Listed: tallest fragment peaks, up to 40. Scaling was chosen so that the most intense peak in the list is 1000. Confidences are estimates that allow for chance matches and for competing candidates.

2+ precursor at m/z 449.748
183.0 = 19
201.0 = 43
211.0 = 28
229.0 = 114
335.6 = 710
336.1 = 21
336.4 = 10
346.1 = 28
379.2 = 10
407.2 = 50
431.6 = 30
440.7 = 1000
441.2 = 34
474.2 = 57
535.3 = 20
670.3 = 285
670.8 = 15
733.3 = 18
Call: DLPAQLLE 30%; none of these 70%
Fragment matches:
201.0	a2
211.0	b2-H2O
229.0	b2
379.2	b4-H2O
440.7	parent-H2O²⁺
670.3	y6
733.3	b7-H2O

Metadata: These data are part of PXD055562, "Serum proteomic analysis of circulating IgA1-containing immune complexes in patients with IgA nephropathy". Sample species: Homo sapiens. The study asks which serum proteins travel with IgA1 in circulating immune complexes in IgA nephropathy. Serum IgA1 from patients and healthy controls was purified and separated by size exclusion chromatography into three molecular forms: immune complexes, polymeric IgA1 and monomeric IgA1. Each form was proteolytically digested and its proteome profiled by LC-MS. Cleaved with trypsin. For these measurements the instrument was LTQ Orbitrap Velos and fragmentation was done by CID. Fragments were measured at unit resolution, so match them within 0.5 m/z.